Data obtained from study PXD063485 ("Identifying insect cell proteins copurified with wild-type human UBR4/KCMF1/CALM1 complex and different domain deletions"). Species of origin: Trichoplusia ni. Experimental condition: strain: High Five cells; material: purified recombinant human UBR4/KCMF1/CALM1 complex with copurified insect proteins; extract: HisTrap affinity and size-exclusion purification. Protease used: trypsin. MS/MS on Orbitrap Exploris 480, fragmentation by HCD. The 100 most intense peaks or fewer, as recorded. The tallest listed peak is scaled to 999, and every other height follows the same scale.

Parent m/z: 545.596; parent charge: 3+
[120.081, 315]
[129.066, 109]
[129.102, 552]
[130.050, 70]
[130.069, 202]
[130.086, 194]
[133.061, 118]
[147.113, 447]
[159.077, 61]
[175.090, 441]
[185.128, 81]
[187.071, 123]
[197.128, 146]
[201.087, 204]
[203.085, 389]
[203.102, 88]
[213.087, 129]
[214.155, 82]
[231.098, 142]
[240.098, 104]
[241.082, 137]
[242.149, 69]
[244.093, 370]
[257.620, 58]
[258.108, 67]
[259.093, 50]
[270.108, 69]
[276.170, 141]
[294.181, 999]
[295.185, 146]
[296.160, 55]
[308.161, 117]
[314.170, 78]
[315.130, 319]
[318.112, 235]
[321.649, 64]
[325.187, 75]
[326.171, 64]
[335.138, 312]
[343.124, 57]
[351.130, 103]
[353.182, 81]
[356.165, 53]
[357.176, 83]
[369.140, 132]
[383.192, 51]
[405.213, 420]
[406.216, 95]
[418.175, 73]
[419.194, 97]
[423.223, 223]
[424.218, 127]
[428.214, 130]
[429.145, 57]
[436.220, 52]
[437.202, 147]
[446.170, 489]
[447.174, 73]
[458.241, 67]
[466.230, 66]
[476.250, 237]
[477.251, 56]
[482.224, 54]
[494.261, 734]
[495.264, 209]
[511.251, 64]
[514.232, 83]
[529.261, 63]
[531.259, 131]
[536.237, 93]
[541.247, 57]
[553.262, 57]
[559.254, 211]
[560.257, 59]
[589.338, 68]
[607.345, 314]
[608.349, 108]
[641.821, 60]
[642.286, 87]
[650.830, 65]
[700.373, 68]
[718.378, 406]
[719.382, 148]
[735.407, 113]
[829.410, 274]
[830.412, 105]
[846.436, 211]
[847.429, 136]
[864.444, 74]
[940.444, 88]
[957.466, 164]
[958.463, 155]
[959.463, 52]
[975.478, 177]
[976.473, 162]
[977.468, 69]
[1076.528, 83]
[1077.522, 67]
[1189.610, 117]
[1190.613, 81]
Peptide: MADQLTE[-18.0106]EQIAEFK
Reliability: 0.50
Other contenders: MADQLTEE[-18.0106]QIAEFK (0.35)
The site of the modification is ambiguous.
Protein: Calmodulin isoform X2 (LOC113505800, A0A7E5WV73)
Location: 1-14
Fragment ions for the leading candidate: y1 +K 147.113, y2 +F 294.181, y3 +E 423.223, y4 +A 494.261, y5 +I 607.345, y6 +Q 735.407, y7 +E 864.444, y8 +E[-18.0106] 975.478, y9 +T 1076.528, y10 +L 1189.610, b2 +MA 203.085, b3 +D 318.112, b4 +Q 446.170, b5 +L 559.254, y1-H2O 129.102, y1-NH3 130.086, y2-H2O 276.170, y3-H2O 405.213, y4-H2O 476.250, y5-H2O 589.338, y6-NH3 718.378, y7-H2O 846.436, y8-H2O 957.466, y11-NH3++ 650.830, b4-NH3 429.145, b5-H2O 541.247, b6-H2O 642.286, a2 175.090, a4 418.175, a5 531.259, internal AD-CO 159.077, internal IA 185.128, internal AD 187.071, internal AE 201.087, internal TE[-18.0106] 213.087, internal QL-CO 214.155, internal EQ-H2O 240.098, internal E[-18.0106]E 241.082, internal QL 242.149, internal DQ 244.093, internal EQ 258.108, internal IAE-H2O 296.160, internal LTE[-18.0106]-H2O 308.161, internal IAE 314.170, internal ADQ 315.130, internal LTE[-18.0106] 326.171, internal E[-18.0106]EQ-H2O 351.130, internal DQL 357.176, internal E[-18.0106]EQ 369.140, internal ADQL 428.214, internal E[-18.0106]EQI 482.224, imm. F 120.081, y2 M+1 295.185, y3-H2O M+1 406.216, b4 M+1 447.174, y4-H2O M+1 477.251, y4 M+1 495.264, b5 M+1 560.257, y5 M+1 608.349, y6-NH3 M+1 719.382, y8-H2O M+1 958.463, y8-H2O M+2 959.463, y8 M+1 976.473, y8 M+2 977.468, y9 M+1 1077.522, y10 M+1 1190.613